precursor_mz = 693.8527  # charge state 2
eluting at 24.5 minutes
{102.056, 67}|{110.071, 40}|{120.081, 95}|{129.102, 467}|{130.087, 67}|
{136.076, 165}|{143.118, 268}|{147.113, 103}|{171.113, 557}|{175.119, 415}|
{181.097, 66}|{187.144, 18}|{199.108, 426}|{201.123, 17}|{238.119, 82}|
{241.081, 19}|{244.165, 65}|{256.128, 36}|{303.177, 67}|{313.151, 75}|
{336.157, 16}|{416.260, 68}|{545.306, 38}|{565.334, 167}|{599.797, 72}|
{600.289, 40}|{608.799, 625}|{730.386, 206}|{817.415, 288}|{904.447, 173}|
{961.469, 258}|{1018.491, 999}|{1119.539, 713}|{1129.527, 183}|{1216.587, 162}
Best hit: GLPTGGSSGQELQR (confidence 0.99)
Molecular formula: C56H95N19O22; Explained intensity: 80%; Backbone bonds with an ion: 11 of 13; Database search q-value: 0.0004; Protein match: Ribonuclease II-like protein (LMXM_28_0450, E9AZK5); Residues: 579-592; Order not fixed by the main ion series: G1-L2, G9-Q10
Peak identities: y10 = 1018.491 | y11 = 1119.539 | y12²⁺ = 608.799 | b2 = 171.113 | internal PT = 199.108 | y1 = 175.119 | y7 = 817.415 | a2 = 143.118 | y9 = 961.469 | y6 = 730.386 | y8 = 904.447 | y12 = 1216.587 | internal PTG-H2O = 238.119 | internal PTGG = 313.151 | y12-H2O²⁺ = 599.797 | y3 = 416.260 | y2 = 303.177 | immonium E = 102.056 | internal PT-H2O = 181.097 | y12-NH3²⁺ = 600.289 | y4 = 545.306 | internal PTG = 256.128

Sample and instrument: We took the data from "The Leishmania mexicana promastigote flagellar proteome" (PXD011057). Sample species: Leishmania mexicana MHOM/GT/2001/U1103. Sample details: run type: fraction series; time: promastigote stage; material: deflagellated cell bodies; extract: detergent-soluble (1% octylglucoside supernatant); fraction: gel slice 3. Proteolysis was carried out with trypsin. Acquisition instrument: Q Exactive.